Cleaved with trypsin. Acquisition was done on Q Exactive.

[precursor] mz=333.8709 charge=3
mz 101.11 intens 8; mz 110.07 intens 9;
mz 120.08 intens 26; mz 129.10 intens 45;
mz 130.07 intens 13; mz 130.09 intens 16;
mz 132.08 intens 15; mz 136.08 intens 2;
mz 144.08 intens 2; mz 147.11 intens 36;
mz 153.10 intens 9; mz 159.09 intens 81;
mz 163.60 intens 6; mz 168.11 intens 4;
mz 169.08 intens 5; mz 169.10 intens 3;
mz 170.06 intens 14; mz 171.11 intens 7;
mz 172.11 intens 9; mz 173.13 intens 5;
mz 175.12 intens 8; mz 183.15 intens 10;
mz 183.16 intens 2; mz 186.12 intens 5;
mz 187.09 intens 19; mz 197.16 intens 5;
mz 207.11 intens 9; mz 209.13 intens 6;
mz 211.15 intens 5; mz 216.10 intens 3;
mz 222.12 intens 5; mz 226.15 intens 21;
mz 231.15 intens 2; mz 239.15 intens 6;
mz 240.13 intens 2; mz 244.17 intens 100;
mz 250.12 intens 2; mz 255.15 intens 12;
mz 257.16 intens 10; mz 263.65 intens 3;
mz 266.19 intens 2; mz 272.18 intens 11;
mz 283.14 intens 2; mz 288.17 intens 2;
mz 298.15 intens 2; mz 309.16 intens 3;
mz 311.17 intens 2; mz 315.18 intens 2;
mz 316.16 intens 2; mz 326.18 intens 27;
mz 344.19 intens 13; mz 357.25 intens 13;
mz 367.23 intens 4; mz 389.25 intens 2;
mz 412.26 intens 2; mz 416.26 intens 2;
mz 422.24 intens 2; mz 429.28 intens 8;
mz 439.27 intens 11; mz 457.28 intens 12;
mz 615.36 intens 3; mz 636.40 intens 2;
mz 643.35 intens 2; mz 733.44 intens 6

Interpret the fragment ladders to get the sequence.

With a charge of 3+, the precursor at m/z 333.8709 amounts to 998.591 Da as a neutral molecule.

y fragments, read from the C-terminus, starting with one water and one proton (19.018):
y1 147.11: +128.09 = K
y2 244.17: +97.06 = P
y3 357.25: +113.08 = L/I
What is left from the last y ion to MH+: 642.35 = a stretch of undetermined residues

b series read N-terminus first; origin at a proton (1.007):
b2 186.12: +185.11 = perhaps G + K (order unknown)
b3 257.16: +71.04 = A
b4 344.19: +87.03 = S
b5 457.28: +113.09 = L/I
b6 643.35: +186.07 = W
Delta mass, final b ion to full peptide (MH+ minus water): 338.24 = a stretch of undetermined residues

Combined: [185.11 Da]ASLWLPK. These steps give only the mass of each gap. L = Leu or Ile.

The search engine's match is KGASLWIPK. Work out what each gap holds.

KG accounts for the 185.11 gap (calc. 185.116).
Total: 998.591 Da calculated, 998.591 Da from the precursor.

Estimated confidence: near certain
Peak identities: y2 (244.17); imm(W) (159.09); y1-H2O (129.10); y1 (147.11); b4-H2O (326.18); b3-H2O++ (120.08); y2-H2O (226.15); y1-NH3 (130.09); y3 (357.25); b4 (344.19); b5 (457.28); b5-H2O (439.27); int(IP-CO) (183.15); b3 (257.16); a1 (101.11); a5 (429.28); b4-H2O++ (163.60); b3-H2O (239.15); int(IP) (211.15); b2 (186.12); b2-H2O (168.11); y4-NH3++ (263.65); int(GAS) (216.10); b2-NH3 (169.10); a6 (615.36); b6 (643.35); b3-NH3 (240.13)